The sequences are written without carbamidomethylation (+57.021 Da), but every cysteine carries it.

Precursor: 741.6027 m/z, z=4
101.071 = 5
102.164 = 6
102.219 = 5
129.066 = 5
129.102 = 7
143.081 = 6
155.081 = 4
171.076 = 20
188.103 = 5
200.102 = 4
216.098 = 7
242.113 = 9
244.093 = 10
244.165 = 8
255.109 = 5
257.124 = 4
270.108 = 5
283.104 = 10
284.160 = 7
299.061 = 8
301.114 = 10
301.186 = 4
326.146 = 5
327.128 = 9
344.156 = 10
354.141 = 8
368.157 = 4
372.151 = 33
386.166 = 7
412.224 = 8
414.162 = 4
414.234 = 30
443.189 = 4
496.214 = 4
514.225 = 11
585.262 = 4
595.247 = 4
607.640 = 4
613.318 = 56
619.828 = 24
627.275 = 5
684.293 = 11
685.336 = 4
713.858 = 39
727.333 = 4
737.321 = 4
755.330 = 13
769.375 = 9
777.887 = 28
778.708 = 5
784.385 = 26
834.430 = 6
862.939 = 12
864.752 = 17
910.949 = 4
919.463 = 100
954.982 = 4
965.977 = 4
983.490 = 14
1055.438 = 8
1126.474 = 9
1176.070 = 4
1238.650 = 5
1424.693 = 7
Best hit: GDAGAP(+15.99)GAP(+15.99)GSQGAP(+15.99)GLQGMP(+15.99)GERGAAGLP(+15.99)GPK
Assignment confidence: medium
Measured neutral mass: 2962.382 Da
Interpreted peaks: 101.071 [Imm-Q], 129.066 [int(AG)], 129.102 [y1-H2O+], 143.081 [int(AA)], 155.081 [int(GP)], 171.076 [int(P(+15.99)G)], 200.102 [int(AGA)], 216.098 [a3+], 242.113 [int(GAP(+15.99))], 244.093 [b3+], 244.165 [y2+], 257.124 [int(QGA)], 283.104 [b4-H2O+], 284.160 [y3-NH3+], 301.114 [b4+], 301.186 [y3+], 344.156 [a5+], 354.141 [b5-H2O+], 372.151 [b5+], 386.166 [int(P(+15.99)GSQ)], 414.234 [y4+], 443.189 [int(P(+15.99)GSQG)], 514.225 [int(P(+15.99)GSQGA)], 595.247 [b8-H2O+], 619.828 [y13++], 713.858 [y15++], 769.375 [y16-NH3++], 777.887 [y16++], 784.385 [y25+++], 834.430 [y17++], 862.939 [y18++], 864.752 [y28+++], 910.949 [y19-NH3++], 919.463 [y19++], 954.982 [y20++], 983.490 [y21++], 1055.438 [b13+], 1126.474 [b14+], 1176.070 [y25++], 1238.650 [y13+]

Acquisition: The sample comes from Homo sapiens. Experimental condition: material: brain; extract: sarkosyl-insoluble fraction; method: label-free LC-MS/MS, Q Exactive Plus. Proteolysis was carried out with trypsin. Fragmentation was carried out by HCD.